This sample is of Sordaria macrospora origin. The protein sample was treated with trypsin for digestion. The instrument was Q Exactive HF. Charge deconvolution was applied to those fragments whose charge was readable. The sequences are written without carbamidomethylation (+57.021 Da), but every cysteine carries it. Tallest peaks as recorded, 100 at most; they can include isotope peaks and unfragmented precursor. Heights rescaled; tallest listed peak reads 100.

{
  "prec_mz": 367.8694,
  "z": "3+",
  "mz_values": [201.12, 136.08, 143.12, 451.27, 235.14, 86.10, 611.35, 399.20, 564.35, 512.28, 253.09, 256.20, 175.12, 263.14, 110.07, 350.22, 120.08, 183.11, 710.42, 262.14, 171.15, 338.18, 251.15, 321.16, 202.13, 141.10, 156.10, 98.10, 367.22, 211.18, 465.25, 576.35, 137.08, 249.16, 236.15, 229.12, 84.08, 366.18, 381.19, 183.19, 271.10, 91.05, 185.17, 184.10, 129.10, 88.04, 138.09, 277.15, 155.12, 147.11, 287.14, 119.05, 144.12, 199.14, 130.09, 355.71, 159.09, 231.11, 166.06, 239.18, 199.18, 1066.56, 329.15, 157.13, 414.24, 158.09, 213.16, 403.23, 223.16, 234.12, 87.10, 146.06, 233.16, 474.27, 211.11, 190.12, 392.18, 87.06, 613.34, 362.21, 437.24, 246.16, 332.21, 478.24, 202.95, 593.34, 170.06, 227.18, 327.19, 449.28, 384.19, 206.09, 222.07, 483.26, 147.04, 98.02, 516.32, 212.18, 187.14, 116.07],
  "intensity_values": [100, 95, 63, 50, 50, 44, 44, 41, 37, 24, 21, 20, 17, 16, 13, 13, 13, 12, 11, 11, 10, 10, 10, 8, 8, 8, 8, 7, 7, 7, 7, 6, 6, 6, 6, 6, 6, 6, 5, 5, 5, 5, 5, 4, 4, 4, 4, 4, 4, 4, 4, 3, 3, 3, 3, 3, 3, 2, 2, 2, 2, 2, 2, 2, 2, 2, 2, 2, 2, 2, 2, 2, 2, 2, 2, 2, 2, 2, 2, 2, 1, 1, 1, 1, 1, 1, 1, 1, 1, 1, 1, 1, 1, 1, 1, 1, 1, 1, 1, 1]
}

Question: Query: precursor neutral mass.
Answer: By the relation M = (m/z − 1.00728) × 3, M is 1100.586 Da.

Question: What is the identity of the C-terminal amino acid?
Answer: Residue: lysine (K).

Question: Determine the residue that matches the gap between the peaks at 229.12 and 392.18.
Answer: They sit 163.06 apart, and that matches tyrosine (Y) (residue mass 163.06).

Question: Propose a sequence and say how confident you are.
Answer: DLYVVIHDK 0.99

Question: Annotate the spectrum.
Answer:
84.08,imm. K-NH3
86.10,imm. L/I
87.10,imm. L/I 13C
88.04,a1
110.07,imm. H
129.10,y1-H2O
130.09,y1-NH3
136.08,imm. Y
137.08,imm. Y 13C
147.11,y1
171.15,internal-VV-CO
185.17,internal-VI-CO
199.14,internal-VV
201.12,a2
202.13,a2 13C
211.11,b2-H2O
213.16,internal-VI
223.16,internal-IH-CO
229.12,b2
235.14,internal-YV-CO
236.15,internal-YV-CO 13C
251.15,internal-IH
253.09,internal-HD
262.14,y2
263.14,internal-YV
350.22,internal-VIH
355.71,y6++
362.21,internal-YVV
366.18,internal-IHD
381.19,y3-H2O
392.18,b3
399.20,y3
437.24,y7++
449.28,internal-VVIH
465.25,internal-VIHD
478.24,b8++
512.28,y4
593.34,y5-H2O
611.35,y5
710.42,y6

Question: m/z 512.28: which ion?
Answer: That peak, m/z 512.28, is y4: the last 4 residues (IHDK), charge 1+.

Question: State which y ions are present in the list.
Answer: y1, y2, y3, y4, y5, y6 and y7.

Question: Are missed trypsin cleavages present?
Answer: No site was missed.

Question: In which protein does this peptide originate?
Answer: Cytochrome b5 heme-binding domain-containing protein (SMACR_06333, A0A8S9A207), residues 18 to 26.